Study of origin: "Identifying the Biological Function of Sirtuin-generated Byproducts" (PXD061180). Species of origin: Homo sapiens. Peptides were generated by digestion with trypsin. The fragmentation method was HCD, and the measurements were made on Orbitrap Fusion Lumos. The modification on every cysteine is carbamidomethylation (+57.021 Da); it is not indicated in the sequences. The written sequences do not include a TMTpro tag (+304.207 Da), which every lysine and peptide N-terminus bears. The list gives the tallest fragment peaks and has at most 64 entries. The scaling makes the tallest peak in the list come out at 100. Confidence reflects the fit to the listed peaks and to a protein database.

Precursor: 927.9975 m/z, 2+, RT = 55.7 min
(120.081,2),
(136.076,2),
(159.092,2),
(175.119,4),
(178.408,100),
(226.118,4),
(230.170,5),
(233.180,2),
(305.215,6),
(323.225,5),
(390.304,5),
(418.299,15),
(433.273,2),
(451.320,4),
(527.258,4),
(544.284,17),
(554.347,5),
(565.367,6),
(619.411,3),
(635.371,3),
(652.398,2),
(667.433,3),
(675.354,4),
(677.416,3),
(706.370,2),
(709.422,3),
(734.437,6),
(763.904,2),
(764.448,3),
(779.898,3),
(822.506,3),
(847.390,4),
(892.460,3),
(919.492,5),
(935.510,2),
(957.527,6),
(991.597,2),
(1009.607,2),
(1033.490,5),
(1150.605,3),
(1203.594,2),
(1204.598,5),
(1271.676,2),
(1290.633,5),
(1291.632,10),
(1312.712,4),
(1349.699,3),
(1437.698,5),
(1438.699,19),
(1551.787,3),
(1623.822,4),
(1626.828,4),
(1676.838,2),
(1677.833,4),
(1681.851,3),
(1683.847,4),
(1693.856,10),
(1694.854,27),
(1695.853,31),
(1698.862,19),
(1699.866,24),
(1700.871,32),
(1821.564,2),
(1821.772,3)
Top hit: LFSGLSVSSEGPSQR (99%)
PTMs: only the fixed ones; Mass error: -0.2 ppm; Taxon: Homo sapiens; Precursor neutral mass: 1853.980 Da
Labelled peaks:
(120.081,2) imm(F),
(136.076,2) ?,
(159.092,2) ?,
(175.119,4) y1,
(178.408,100) ?,
(226.118,4) ?,
(230.170,5) ?,
(233.180,2) ?,
(305.215,6) cleaved tag,
(323.225,5) ?,
(390.304,5) a1,
(418.299,15) b1,
(433.273,2) ?,
(451.320,4) ?,
(527.258,4) y5-NH3,
(544.284,17) y5,
(554.347,5) ?,
(565.367,6) b2,
(619.411,3) ?,
(635.371,3) ?,
(652.398,2) b3,
(667.433,3) ?,
(675.354,4) ?,
(677.416,3) ?,
(706.370,2) ?,
(709.422,3) b4,
(734.437,6) ?,
(763.904,2) ?,
(764.448,3) ?,
(779.898,3) ?,
(822.506,3) b5,
(847.390,4) y8,
(892.460,3) ?,
(919.492,5) prec-NH3^2+,
(935.510,2) ?,
(957.527,6) ?,
(991.597,2) ?,
(1009.607,2) ?,
(1033.490,5) y10,
(1150.605,3) ?,
(1203.594,2) y12,
(1204.598,5) ?,
(1271.676,2) ?,
(1290.633,5) y13,
(1291.632,10) ?,
(1312.712,4) ?,
(1349.699,3) ?,
(1437.698,5) y14,
(1438.699,19) ?,
(1551.787,3) ?,
(1623.822,4) ?,
(1626.828,4) ?,
(1676.838,2) ?,
(1677.833,4) ?,
(1681.851,3) ?,
(1683.847,4) ?,
(1693.856,10) ?,
(1694.854,27) ?,
(1695.853,31) ?,
(1698.862,19) ?,
(1699.866,24) ?,
(1700.871,32) ?,
(1821.564,2) ?,
(1821.772,3) ?